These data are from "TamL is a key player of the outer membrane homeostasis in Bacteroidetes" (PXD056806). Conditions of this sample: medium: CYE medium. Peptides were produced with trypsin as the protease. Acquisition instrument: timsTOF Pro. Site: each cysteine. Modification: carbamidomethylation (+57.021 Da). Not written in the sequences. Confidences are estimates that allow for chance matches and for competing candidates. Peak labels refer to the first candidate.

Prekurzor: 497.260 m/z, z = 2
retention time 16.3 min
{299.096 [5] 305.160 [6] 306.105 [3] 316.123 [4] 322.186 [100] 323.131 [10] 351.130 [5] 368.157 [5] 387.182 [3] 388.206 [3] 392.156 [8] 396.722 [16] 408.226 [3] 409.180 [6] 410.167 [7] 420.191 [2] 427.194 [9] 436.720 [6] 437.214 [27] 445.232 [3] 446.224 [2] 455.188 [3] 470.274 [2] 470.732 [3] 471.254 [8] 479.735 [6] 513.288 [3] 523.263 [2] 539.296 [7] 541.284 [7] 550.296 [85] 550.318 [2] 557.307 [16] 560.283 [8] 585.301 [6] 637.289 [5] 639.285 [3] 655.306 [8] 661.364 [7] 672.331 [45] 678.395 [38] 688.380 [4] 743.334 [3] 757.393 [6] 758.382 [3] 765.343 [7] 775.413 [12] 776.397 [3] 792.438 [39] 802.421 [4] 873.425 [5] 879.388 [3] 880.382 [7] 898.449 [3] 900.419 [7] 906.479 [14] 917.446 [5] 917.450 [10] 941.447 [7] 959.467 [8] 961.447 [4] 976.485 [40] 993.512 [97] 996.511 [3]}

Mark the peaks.
322.19 = y2; 437.21 = y3; 550.30 = y4; 678.40 = y5; 792.44 = y6; 396.72 = y6²⁺; 906.48 = y7; 316.12 = b3; 557.31 = b5; 672.33 = b6; 305.16 = y2-NH3; 420.19 = y3-NH3; 661.36 = y5-NH3; 775.41 = y6-NH3; 388.21 = y6-NH3²⁺; 445.23 = y7-NH3²⁺; 299.10 = b3-NH3; 427.19 = b4-NH3; 539.30 = b5-H2O; 655.31 = b6-NH3; 993.51 = prec; 470.27 = int NNKL; 471.25 = int NKLD

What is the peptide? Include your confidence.
SNNKLDFR (0.99)

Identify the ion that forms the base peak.
m/z 322.186 is assigned as y2, that is, the last 2 residues (FR), charge 1+.

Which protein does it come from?
Lipoprotein (BKM63_11840, A0A1J7CI33), residues 150 to 157; number of other genes with the same peptide: 1.

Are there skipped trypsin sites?
The number of missed sites is 1: after K4.

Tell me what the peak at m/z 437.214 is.
The peak at m/z 437.214 is y3: the last 3 residues (DFR), charge 1+.